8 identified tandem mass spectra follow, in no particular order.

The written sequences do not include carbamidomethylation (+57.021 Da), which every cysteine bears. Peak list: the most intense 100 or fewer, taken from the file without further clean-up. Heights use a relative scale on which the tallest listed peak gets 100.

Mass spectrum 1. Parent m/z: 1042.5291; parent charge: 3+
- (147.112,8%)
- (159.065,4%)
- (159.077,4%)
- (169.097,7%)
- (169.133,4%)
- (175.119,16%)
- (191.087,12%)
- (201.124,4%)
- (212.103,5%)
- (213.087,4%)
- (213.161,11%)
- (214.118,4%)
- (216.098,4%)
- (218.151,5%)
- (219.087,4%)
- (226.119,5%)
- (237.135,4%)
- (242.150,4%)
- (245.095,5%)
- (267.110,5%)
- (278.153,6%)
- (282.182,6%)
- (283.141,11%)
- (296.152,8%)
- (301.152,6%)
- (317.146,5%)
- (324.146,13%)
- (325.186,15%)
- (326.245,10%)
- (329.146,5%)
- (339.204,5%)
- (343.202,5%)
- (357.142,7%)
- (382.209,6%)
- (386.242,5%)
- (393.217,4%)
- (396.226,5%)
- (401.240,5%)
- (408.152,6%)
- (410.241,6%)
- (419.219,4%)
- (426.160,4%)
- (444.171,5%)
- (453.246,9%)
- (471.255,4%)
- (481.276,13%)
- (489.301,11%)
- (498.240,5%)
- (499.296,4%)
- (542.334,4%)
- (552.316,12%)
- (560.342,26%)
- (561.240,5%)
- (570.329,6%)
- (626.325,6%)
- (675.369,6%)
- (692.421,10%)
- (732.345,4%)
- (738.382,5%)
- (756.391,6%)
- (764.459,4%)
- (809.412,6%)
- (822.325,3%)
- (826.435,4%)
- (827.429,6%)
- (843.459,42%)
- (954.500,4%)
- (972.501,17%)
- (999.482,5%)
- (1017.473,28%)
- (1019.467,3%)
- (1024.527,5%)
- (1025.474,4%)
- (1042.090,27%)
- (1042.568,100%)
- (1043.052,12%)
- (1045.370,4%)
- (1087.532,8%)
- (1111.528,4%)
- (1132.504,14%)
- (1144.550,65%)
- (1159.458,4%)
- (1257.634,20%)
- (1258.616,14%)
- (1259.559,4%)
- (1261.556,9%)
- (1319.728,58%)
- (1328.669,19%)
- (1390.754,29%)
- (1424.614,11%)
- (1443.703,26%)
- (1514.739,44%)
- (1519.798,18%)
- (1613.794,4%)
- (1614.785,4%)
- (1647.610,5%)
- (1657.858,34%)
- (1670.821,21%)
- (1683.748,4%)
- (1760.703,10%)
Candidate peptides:
  ALSAACAAAVRAAASLGVADALGDEPADAGTLAK	strong, 90%
Backbone bonds with an ion: 16 of 33
Peptide ends: one end was not made by the enzyme
Ion assignments: y12 1144.550, y16 1514.739, y9 843.459, y15 1443.703, y6 560.342, y18 1670.821, y13 1257.634, y14 1328.669, y10 972.501, b4-H2O 325.186, y5 489.301, y11 1087.532, y1 147.112, y7 675.369, AAAS internal 301.152, b4 343.202, y2 218.151, b11-H2O 1024.527, b5-H2O 396.226, AAA internal 214.118, y6-H2O 542.334, y2-NH3 201.124, AAV internal 242.150, y17 1613.794, y9-NH3 826.435, y10-H2O 954.500, y17 M+1 1614.785

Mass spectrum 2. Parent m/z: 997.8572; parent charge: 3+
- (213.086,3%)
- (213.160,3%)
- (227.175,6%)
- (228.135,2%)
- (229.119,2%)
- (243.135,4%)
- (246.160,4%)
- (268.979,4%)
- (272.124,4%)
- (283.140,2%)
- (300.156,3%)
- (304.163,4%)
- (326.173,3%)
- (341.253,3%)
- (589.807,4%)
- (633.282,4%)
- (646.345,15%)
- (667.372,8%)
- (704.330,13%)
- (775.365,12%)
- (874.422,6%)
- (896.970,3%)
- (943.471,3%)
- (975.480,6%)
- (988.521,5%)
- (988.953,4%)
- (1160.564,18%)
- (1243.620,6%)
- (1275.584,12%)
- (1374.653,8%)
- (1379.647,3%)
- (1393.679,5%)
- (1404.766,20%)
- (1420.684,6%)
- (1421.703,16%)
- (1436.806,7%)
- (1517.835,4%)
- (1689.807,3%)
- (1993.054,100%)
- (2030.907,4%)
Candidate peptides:
  ILGINALFHDPAAALVVDGQTVAAAEEER selected as M+1	strong, 90%
Backbone bonds with an ion: 13 of 28
Ion assignments: b14 1404.766, y11 1160.564, y6 704.330, y12 1275.584, y7 775.365, y13 1374.653, b13²⁺ 667.372, b2 227.175, y9 975.480, y8 874.422, y5 633.282, b15 1517.835, VDG internal 272.124, y2 304.163

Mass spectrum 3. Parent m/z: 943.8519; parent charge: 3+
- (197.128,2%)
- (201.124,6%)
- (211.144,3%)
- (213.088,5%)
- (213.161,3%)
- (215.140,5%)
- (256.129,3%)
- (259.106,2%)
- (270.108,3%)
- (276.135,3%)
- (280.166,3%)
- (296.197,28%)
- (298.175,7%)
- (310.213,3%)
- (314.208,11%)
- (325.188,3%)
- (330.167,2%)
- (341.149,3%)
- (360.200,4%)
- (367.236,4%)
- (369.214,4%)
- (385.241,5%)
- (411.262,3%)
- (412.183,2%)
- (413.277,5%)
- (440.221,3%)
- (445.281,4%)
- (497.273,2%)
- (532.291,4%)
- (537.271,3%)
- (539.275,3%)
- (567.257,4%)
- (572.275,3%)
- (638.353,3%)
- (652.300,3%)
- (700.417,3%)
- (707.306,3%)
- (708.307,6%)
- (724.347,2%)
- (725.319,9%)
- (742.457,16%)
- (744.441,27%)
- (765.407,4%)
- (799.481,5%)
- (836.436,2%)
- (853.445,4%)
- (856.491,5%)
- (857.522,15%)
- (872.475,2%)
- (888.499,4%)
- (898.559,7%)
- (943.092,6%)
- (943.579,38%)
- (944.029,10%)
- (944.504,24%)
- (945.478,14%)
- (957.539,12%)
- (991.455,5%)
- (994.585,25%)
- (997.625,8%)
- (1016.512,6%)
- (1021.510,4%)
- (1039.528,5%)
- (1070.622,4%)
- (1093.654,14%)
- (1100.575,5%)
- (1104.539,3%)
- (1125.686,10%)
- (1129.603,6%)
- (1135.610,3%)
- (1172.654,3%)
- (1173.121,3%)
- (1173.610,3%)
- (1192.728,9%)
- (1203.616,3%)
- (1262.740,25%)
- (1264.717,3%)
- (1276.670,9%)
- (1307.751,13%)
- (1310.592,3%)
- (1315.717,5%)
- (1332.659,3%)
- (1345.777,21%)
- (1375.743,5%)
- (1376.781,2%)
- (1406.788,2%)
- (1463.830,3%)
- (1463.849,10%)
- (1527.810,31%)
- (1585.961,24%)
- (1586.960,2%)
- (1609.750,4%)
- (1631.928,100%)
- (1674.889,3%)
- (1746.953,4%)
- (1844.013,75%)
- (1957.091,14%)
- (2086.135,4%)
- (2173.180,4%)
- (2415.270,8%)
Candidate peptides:
  VTLVAGNSELPDPAGVDVVHIGTAVQLR selected as M+2	very strong, 99%
Backbone bonds with an ion: 16 of 27
Ion assignments: y16 1631.928, y18 1844.013, b3-H2O 296.197, y7 744.441, y9 994.585, y8 857.522, y19 1957.091, y10 1093.654, y12 1307.751, b3 314.208, y11 1192.728, y24 2415.270, b2 201.124, PD internal 213.088, b4 413.277, TL internal 215.140, y21 2173.180, y17 1746.953, b9-H2O 853.445, y20 2086.135, PAGV internal 325.188, DPAG internal 341.149, PDPAGV internal 537.271, y22-NH3²⁺ 1135.610, LV internal 213.161, b7-NH3 638.353, LP internal 211.144, y14 1463.830, GNS internal 259.106, TL-H2O internal 197.128, SEL internal 330.167

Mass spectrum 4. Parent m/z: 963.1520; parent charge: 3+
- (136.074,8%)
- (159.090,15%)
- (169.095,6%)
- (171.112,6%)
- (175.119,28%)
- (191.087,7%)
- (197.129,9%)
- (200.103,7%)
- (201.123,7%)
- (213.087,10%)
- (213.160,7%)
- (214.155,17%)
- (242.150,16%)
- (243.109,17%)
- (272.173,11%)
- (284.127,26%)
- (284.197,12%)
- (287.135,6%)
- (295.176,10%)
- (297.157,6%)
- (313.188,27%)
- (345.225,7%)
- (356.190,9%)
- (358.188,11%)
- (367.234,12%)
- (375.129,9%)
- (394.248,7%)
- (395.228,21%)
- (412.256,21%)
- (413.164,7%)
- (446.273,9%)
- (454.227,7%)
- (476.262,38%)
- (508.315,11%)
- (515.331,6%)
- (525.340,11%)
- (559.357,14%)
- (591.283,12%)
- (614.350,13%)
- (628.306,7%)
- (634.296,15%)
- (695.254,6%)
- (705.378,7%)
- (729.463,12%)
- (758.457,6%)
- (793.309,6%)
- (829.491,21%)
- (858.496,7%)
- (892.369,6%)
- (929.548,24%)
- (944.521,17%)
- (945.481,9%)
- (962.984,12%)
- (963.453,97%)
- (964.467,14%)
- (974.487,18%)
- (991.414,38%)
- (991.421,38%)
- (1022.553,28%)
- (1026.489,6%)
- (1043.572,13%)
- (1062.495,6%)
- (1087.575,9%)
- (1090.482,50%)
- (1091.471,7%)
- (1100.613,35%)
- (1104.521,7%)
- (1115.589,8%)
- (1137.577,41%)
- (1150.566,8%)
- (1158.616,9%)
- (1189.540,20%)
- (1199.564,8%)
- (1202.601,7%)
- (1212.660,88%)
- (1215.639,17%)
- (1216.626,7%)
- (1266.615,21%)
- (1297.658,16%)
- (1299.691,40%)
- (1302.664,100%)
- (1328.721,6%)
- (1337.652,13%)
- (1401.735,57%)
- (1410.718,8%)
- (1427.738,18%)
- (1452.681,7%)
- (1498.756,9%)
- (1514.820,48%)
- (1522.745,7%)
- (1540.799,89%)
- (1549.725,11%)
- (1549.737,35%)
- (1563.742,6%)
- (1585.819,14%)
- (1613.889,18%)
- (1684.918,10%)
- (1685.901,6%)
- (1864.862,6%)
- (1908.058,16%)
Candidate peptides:
  TPHN[+0.9840]DEPAQVVLSAQSPADAEAVLGTLR	strong, 85%
Backbone bonds with an ion: 12 of 27
Ion assignments: y12 1212.660, b10 1090.482, y13 1299.691, b9 991.414, y1 175.119, PAD internal 284.127, y9 929.548, b11 1189.540, y14 1427.738, y5 559.357, y16 1585.819, y7 729.463, AVL internal 284.197, y4 446.273, y14-NH3 1410.718, y14-H2O²⁺ 705.378, DEPA internal 413.164, PAQ internal 297.157, a2 171.112, SAQ internal 287.135

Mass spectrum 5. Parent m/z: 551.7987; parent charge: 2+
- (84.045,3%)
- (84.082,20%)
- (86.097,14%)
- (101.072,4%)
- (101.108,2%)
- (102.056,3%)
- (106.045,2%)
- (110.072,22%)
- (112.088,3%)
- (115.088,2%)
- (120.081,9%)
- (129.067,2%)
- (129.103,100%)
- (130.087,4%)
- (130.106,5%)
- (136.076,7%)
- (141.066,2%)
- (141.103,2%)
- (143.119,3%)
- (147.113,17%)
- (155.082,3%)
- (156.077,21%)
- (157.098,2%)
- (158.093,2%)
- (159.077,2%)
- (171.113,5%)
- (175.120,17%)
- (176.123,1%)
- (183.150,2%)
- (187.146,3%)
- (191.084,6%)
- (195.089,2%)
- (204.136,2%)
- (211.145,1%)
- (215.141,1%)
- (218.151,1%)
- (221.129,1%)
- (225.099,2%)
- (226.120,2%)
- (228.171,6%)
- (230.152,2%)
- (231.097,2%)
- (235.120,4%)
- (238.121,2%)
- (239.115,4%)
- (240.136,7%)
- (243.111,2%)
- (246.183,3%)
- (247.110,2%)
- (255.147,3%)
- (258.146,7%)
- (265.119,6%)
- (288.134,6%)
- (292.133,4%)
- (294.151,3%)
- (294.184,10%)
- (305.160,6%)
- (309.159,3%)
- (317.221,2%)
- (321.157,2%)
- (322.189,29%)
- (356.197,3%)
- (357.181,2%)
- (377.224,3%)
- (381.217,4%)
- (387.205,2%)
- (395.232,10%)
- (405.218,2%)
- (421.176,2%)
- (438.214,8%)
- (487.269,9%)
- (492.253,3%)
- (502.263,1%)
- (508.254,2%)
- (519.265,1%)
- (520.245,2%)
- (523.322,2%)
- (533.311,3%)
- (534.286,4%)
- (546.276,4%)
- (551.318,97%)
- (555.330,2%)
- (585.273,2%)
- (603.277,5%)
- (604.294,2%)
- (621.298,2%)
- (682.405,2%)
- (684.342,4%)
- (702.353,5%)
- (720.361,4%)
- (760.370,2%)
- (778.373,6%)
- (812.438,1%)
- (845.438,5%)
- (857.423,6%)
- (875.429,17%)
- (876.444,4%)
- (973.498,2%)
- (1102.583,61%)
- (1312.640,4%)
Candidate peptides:
  VKPGTTYTVH	very strong, 99%
Backbone bonds with an ion: 7 of 9
Peptide ends: one end was not made by the enzyme
Ion assignments: imm(H) 110.072, y1 156.077, imm(K-NH3) 84.082, y8 875.429, y8²⁺ 438.214, imm(Y) 136.076, b2 228.171, y8-H2O 857.423, y7 778.373, y3 356.197, y2 255.147, imm(K) 101.108, y7-H2O 760.370, y9²⁺ 502.263, b2-NH3 211.145, y4 519.265

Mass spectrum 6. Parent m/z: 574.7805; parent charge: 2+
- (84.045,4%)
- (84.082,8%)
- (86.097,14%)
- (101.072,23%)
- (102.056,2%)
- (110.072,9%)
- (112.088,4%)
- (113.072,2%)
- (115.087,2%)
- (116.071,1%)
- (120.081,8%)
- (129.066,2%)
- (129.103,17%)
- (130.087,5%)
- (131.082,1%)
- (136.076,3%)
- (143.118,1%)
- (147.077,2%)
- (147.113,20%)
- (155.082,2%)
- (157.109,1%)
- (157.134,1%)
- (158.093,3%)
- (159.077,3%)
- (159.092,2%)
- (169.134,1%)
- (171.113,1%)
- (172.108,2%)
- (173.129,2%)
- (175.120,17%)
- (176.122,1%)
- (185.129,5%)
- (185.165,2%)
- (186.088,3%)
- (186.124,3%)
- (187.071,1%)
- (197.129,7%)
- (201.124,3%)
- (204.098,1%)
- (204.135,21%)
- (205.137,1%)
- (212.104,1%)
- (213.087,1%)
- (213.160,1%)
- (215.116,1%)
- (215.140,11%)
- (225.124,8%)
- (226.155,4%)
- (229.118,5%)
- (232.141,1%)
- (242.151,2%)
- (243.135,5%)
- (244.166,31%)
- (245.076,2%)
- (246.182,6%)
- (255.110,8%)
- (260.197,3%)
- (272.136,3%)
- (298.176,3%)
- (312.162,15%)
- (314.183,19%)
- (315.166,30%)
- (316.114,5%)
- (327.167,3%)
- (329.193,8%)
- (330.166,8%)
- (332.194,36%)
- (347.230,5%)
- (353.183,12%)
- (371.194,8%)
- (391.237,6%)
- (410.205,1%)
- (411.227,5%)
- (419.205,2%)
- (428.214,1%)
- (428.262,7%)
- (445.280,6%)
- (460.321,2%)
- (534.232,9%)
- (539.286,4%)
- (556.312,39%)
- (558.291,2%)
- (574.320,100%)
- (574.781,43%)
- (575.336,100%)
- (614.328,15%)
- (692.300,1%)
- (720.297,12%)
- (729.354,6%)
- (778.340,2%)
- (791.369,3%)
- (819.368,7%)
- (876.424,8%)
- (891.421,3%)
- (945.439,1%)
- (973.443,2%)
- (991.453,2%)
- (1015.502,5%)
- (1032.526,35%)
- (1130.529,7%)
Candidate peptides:
  DRFDGEVPGR selected as M+1	very strong, 99%
Backbone bonds with an ion: 8 of 9
Ion assignments: y9 1032.526, y1 175.120, y6 614.328, b6 720.297, b4 534.232, b2-NH3 255.110, imm(F) 120.081, y8 876.424, y3 329.193, y4 428.262, b7 819.368, y7 729.354, y9-NH3 1015.502, imm(R-NH3) 112.088, imm(E-H2O) 84.045, b2 272.136, a7 791.369, y1-NH3 158.093, b3 419.205, b9 973.443, imm(E) 102.056, y1-H2O 157.109, y2-NH3 215.116, a6 692.300, y1 M+1 176.122, a9 945.439, y2 232.141

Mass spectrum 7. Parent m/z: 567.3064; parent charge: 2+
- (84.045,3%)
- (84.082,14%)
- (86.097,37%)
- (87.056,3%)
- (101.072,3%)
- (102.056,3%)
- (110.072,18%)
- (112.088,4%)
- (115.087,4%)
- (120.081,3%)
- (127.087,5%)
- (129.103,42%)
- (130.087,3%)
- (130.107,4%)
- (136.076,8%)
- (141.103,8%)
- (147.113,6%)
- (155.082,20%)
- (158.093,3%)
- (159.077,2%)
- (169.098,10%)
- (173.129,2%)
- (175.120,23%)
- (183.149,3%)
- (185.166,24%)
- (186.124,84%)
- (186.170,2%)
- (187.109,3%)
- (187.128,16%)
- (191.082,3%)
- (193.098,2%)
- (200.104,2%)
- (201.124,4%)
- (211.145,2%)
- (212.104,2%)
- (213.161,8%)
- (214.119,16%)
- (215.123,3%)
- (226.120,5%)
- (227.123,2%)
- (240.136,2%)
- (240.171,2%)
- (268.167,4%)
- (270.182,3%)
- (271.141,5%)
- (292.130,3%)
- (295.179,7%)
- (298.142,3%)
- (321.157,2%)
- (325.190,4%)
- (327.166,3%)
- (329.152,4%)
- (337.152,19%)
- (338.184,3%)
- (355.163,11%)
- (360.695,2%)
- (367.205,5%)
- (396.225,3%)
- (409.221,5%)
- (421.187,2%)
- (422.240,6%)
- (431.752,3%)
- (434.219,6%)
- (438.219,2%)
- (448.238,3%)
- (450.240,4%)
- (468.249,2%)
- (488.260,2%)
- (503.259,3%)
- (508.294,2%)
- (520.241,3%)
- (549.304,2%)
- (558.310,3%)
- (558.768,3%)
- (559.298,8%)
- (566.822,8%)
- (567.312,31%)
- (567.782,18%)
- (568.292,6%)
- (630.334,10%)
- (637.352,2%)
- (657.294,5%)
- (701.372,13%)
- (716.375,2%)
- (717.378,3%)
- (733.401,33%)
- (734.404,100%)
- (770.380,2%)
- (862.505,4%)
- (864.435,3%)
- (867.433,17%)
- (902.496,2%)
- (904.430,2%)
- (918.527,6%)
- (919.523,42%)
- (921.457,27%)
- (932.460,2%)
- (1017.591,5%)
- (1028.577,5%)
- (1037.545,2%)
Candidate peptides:
  LVGYAAAQQGR	very strong, 99%
Backbone bonds with an ion: 7 of 10
Peptide ends: one end was not made by the enzyme
Ion assignments: imm(L/I) 86.097, p²⁺ 567.312, y9 921.457, a2 185.166, y1 175.120, AAA internal 214.119, y7 701.372, y6 630.334, imm(Y) 136.076, y5 559.298, b2 213.161, AAQ internal 271.141, imm(R-NH3) 112.088, AAA internal M+1 215.123, y1-NH3 158.093, GYA internal 292.130, imm(Q-NH3) 84.045, b3 270.182, p-H2O²⁺ 558.310, imm(Q) 101.072, y8 864.435, y4 488.260, y9-NH3 904.430, a2 M+1 186.170

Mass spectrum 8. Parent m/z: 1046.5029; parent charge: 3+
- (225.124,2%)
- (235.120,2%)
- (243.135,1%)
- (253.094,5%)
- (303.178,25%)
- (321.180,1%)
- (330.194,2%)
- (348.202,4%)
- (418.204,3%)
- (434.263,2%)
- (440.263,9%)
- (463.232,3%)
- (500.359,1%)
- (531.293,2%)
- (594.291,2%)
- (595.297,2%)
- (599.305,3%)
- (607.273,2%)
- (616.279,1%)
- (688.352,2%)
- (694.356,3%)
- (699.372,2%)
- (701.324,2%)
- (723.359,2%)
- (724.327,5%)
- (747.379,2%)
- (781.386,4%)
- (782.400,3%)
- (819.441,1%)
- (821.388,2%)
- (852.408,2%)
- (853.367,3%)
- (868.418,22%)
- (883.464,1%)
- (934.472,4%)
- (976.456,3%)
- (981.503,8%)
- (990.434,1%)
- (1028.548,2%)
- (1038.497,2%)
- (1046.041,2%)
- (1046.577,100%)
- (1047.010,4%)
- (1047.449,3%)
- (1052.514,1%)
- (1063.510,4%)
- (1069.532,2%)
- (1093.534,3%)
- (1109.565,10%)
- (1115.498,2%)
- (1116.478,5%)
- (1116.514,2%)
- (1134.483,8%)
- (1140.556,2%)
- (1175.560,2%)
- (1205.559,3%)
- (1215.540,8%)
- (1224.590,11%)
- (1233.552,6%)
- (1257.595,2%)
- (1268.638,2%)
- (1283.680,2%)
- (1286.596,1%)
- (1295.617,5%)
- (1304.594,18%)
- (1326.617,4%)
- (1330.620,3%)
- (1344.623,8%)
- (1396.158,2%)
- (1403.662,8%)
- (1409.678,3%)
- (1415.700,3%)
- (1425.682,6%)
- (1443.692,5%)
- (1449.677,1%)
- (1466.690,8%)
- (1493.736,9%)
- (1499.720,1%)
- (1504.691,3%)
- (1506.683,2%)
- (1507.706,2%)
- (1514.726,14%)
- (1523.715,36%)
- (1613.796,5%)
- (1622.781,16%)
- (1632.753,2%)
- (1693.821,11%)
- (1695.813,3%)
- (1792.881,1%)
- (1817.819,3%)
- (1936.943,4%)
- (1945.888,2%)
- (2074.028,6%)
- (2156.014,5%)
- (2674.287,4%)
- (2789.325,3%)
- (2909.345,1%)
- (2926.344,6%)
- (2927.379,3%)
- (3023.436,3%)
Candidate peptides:
  LPHDGSIVDEHGSVAVGGNADQISSYLDQR selected as M+1	very strong, 99%
Backbone bonds with an ion: 25 of 29
Ion assignments: y14 1523.715, y2 303.178, y7 868.418, y15 1622.781, b15 1514.726, y16 1693.821, y10 1224.590, y9 1109.565, y13 1466.690, b13 1344.623, y8 981.503, b14-H2O 1425.682, y28 2926.344, y20 2074.028, y11 1295.617, b14 1443.692, HD internal 253.094, b22 2156.014, b16 1613.796, b9 934.472, y26 2674.287, y19 1936.943, b3 348.202, b10 1063.510, b13-H2O 1326.617, y6 781.386, y12 1409.678, a14 1415.700, y29 3023.436, b4 463.232, y27 2789.325, y5 694.356, y3 418.204, b12 1257.595, y14-NH3 1506.683, PH internal 235.120, y4 531.293, b3-H2O 330.194, y28-NH3 2909.345, b8 819.441, y13-NH3 1449.677, y17 1792.881

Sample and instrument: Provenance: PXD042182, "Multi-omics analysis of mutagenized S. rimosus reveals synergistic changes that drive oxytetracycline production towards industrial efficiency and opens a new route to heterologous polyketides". Species: Streptomyces rimosus subsp. rimosus. The protein sample was treated with trypsin for digestion. Data were collected on Q Exactive HF. The software merged each recognised isotope cluster into one peak at charge 1.